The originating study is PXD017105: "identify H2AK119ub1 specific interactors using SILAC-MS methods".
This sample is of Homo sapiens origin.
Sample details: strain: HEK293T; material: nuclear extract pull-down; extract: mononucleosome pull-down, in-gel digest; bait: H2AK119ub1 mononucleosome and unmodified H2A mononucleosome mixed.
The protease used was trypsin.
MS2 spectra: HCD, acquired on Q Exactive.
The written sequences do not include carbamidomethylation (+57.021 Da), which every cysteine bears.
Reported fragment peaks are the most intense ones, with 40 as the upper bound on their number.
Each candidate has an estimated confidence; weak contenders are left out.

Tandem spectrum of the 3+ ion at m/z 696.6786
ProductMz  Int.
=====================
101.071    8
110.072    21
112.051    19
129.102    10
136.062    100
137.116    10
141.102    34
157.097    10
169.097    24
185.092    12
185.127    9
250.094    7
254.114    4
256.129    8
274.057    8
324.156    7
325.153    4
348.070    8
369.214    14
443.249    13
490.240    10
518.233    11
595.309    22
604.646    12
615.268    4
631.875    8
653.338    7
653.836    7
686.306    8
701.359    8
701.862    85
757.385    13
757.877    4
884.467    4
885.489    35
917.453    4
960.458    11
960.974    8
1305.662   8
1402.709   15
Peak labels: y1 +R[Label:13C(6)15N(4)] 185.13, y3 +PS 369.21, y5 +PE 595.31, y8 +PGK[Label:13C(6)15N(2)] 885.49, y8^2+ 443.25, y12 1305.66, y12^2+ 653.34, y13 +P 1402.71, y13^2+ 701.86, y19^2+ 960.46, b2 +AP 169.10, b3 +S 256.13, b8 686.31, y14-17^2+ 757.39, b4-18 325.15, a2 141.10, PS-28 internal 157.10, PS internal 185.09, PPE internal 324.16, PPEGH internal 518.23, Imm-Q 101.07, Imm-H 110.07, y12^2+ M+1 653.84
Best match: APSSGSAQPPEGHPGK[Label:13C(6)15N(2)]PEPSR[Label:13C(6)15N(4)]
Confidence in the match: 0.90
PTMs: a heavy SILAC label on K16 and a heavy SILAC label on R21
Molecular formula: C75[13C]12H136N22[15N]6O31
Explained intensity: 63%
Backbone bonds with an ion: 8 of 20
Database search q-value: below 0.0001
From protein: Calcineurin-binding protein cabin-1 (CABIN1, Q9Y6J0)
Protein positions: 2103-2123
Protein's organism: Homo sapiens
Neutral mass: 2087.014 Da